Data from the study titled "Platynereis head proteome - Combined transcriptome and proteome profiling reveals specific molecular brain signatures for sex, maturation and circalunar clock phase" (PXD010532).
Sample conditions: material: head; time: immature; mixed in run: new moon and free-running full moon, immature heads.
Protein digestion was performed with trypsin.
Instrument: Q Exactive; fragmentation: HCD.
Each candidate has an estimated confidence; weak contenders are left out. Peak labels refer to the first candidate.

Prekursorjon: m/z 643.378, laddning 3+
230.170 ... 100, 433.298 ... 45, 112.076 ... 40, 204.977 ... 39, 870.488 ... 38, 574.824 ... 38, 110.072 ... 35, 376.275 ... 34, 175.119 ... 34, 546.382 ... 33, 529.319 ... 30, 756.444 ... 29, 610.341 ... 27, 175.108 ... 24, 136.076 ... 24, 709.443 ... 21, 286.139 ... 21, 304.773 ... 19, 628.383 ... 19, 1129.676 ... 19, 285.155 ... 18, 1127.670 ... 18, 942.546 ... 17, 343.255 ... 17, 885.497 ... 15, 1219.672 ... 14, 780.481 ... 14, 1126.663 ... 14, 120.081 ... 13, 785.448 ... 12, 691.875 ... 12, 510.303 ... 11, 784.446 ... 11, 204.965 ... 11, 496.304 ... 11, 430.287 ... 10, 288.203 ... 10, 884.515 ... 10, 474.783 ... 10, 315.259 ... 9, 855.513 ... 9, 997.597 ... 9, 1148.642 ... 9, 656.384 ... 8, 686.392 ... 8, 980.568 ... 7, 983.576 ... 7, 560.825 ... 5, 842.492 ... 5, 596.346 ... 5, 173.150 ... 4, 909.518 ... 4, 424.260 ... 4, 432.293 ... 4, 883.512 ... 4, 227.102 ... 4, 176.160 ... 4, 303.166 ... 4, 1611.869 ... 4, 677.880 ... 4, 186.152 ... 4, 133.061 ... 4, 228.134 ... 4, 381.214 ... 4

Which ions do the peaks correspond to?
376.275 = y1 +K[TMT6plex] | 433.298 = y2 +G | 546.382 = y3 +I | 709.443 = y4 +Y | 780.481 = y5 +A | 909.518 = y6 +E | 980.568 = y7 +A | 424.260 = b3^2+ +[TMT6plex]-MK[TMT6plex]E | 474.783 = b4^2+ +T | 510.303 = b5^2+ +A | 1148.642 = b6 +E | 574.824 = b6^2+ | 1219.672 = b7 +A | 610.341 = b7^2+ | 691.875 = b8^2+ +Y | 136.076 = immonium Y | 230.170 = cleaved tag

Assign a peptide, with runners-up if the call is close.
[TMT6plex]-MK[TMT6plex]ETAEAYIGK[TMT6plex] (near certain)

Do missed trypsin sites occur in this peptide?
Uncut after K2; total 1.